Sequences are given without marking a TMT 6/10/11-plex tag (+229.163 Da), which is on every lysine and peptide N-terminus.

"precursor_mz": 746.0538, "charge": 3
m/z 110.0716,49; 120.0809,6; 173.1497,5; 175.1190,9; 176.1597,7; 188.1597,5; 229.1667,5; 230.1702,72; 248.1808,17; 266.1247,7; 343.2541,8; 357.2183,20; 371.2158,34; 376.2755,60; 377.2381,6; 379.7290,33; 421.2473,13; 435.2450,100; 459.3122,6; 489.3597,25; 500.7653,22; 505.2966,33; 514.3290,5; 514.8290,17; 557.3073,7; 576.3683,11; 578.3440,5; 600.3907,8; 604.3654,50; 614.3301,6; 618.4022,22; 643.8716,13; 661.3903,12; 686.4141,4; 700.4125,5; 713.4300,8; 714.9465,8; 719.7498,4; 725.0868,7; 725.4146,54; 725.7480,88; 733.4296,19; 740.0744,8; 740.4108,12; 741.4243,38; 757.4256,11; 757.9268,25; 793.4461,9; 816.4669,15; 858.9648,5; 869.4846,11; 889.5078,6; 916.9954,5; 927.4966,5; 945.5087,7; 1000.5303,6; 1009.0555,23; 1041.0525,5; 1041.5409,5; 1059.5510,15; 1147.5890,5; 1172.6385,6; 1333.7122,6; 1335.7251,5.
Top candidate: FQVHQMLNEM(ox)DELK
ID confidence: 99%
Formula: C92[13C]8H160N22[15N]2O29S2
Error: -1.7 ppm
Bond coverage: 12 of 13
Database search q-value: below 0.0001
Organism: Equus caballus
Residues whose order the peaks leave open: E9-M10
Explained peaks:
110.0716  imm. H
120.0809  imm. F
230.1702  whole tag
266.1247  internal HQ
371.2158  b4++
376.2755  y1
377.2381  b1
435.2450  b5++
489.3597  y2
500.7653  b6++
505.2966  b2
557.3073  b7++
576.3683  a3
600.3907  y3-H2O
604.3654  b3
614.3301  b8++
618.4022  y3
713.4300  a4
733.4296  y4
741.4243  b4
816.4669  y5-CH4SO
869.4846  b5
945.5087  y6-CH4SO
1000.5303  b6
1059.5510  y7-CH4SO
1172.6385  y8-CH4SO

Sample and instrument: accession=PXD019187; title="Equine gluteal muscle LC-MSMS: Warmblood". The sample comes from Equus caballus. Sample conditions: strain: Warmblood; material: gluteus medius muscle; mixed groups: myofibrillar myopathy and control horses in one TMT10 set; extract: RIPA buffer protein extract, tryptic peptides. Protein digestion was performed with trypsin. The measurements were made on Q Exactive HF.